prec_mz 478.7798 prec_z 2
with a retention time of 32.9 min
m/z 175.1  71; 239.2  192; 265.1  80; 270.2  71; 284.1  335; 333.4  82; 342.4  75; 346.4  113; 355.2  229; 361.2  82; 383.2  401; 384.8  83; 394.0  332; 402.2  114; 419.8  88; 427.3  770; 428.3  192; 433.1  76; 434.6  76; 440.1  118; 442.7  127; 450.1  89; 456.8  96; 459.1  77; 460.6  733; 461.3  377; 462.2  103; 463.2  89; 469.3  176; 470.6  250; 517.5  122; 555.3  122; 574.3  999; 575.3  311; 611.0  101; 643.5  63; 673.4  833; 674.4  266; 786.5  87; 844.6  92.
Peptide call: IGIVGDAGVR (99%)
Formula: C41H73N13O13
Mass error: -0.0 ppm
Backbone bonds with an ion: 5 of 9
Neutral mass: 955.545 Da
Peptide ends: one end was not made by the enzyme
Matched peaks: {"y(1)": 175.1, "b(3)": 284.1, "a(4)": 355.2, "b(4)": 383.2, "y(8)-H2O++": 384.8, "y(8)++": 394.0, "y(4)": 402.2, "b(6)": 555.3, "y(6)": 574.3, "y(6) isotope": 575.3, "y(7)": 673.4, "y(7) isotope": 674.4, "y(8)": 786.5}

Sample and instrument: The sample under study is from Acanthamoeba castellanii. Sample conditions: strain: ATCC 30010; material: extracellular vesicles from culture supernatant; medium: PYG medium (proteose peptone yeast extract glucose); extract: exosome-like vesicle protein, trypsin digest, desalted. Cleaved with trypsin. Mass spectrometer: LTQ Orbitrap. Fragmentation method: CID. Fragment tolerance: 0.5 m/z.